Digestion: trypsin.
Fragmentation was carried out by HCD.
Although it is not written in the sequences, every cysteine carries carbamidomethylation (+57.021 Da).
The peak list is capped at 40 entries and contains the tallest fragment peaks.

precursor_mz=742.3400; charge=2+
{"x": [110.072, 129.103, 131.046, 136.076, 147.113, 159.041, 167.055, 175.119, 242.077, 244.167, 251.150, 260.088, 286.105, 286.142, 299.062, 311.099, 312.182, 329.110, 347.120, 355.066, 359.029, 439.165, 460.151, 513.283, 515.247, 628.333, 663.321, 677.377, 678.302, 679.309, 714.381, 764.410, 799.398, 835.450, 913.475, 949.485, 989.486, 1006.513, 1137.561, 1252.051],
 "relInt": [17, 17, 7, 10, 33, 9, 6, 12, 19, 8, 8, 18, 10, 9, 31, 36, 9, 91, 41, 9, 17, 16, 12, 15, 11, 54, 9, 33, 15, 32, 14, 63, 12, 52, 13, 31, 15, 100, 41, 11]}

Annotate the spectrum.
147.113 y1 +K, 677.377 y6, 764.410 y7 +S, 835.450 y8 +A, 949.485 y9 +N, 1006.513 y10 +G, 1137.561 y11 +M, 663.321 y13++ +TS, 159.041 b1 +(carb)-D, 260.088 b2 +T, 347.120 b3 +S, 129.103 y1-H2O, 989.486 y10-NH3, 242.077 b2-H2O, 329.110 b3-H2O, 460.151 b4-H2O, 131.046 a1

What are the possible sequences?
(carb)-DTSMGNASSGMVRK
Est. probability: 99%
Not ruled out: none in contention

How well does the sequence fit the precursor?
We calculate m/z 742.3350, so the error is +6.7 ppm.

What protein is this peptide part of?
E3 ubiquitin-protein ligase RNF113A (RNF113A, O15541), residues 167 to 180.

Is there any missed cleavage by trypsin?
1; cleavage was missed after R13.

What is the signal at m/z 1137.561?
Ion y11 is the peak at m/z 1137.561: the last 11 residues (MGNASSGMVRK), charge 1+.